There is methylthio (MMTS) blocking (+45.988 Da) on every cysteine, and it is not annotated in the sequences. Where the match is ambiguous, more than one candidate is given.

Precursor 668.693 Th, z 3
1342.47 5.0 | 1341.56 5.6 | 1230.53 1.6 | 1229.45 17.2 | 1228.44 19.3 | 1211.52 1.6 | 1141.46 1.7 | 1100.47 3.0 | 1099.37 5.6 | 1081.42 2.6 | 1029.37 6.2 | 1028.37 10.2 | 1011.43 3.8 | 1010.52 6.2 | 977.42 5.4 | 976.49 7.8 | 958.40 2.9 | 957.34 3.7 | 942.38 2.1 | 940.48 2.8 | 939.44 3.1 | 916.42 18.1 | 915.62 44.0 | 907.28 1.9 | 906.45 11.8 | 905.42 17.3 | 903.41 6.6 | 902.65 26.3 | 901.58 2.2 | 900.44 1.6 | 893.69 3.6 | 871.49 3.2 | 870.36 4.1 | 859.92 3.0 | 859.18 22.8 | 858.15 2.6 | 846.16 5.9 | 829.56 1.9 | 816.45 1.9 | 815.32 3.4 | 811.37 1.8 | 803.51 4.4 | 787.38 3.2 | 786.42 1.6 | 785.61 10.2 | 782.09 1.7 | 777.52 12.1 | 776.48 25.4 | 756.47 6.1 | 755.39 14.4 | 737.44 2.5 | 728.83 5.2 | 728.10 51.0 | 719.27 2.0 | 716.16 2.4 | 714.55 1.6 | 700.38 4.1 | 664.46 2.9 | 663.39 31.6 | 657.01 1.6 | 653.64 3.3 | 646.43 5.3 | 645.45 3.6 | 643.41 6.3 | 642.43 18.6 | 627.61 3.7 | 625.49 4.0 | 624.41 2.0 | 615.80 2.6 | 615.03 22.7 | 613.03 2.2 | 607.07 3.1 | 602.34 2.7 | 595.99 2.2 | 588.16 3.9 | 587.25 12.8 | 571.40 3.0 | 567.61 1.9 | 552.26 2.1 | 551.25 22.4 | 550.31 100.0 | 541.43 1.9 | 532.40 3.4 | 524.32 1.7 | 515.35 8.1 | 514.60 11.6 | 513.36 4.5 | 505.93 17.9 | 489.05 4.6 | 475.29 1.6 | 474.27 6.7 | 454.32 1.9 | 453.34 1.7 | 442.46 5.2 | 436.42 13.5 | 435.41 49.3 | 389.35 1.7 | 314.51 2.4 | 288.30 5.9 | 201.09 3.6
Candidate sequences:
1. TVIQAEIDSAAELIDFIR (prob. 0.99)
Molecular formula: C89H146N22O30; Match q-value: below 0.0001; Source protein: Multifunctional fusion protein (BEMITA_LOCUS764, A0A7S5HGP2); Protein positions: 157-174; Species: Bemisia tabaci
Interpreted peaks: 550.31 y4, 728.10 b14^2, 435.41 y3, 915.62 b17^2, 663.39 y5, 902.65 y16^2, 776.48 y6, 859.18 b16^2, 615.03 b12^2, 551.25 y4+i, 1228.44 b12, 642.43 b6, 505.93 b10-H2O^2, 905.42 y7, 1229.45 b12+i, 755.39 b7, 436.42 y3+i, 777.52 y6+i, 906.45 y7+i, 514.60 b10^2, 785.61 b15^2, 1028.37 b10, 976.49 y8, 643.41 b6+i, 1029.37 b10+i, 1010.52 b10-H2O, 756.47 b7+i, 288.30 y2, 846.16 y15^2, 1341.56 b13, 977.42 y8+i, 442.46 b4, 1342.47 b13+i, 513.36 b5, 870.36 b8, 1011.43 b10-H2O+i, 645.45 y5-H2O, 201.09 b2, 939.44 b9-H2O, 664.46 y5+i

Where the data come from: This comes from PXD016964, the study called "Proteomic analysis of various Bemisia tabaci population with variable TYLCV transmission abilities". Sample origin: Bemisia tabaci. Sample details: material: whole adult insects; medium: cotton seedlings. Enzymatic digestion was performed using trypsin. Tandem mass spectra were obtained on LTQ Orbitrap Velos. MS2 resolution: low (0.5 m/z tolerance).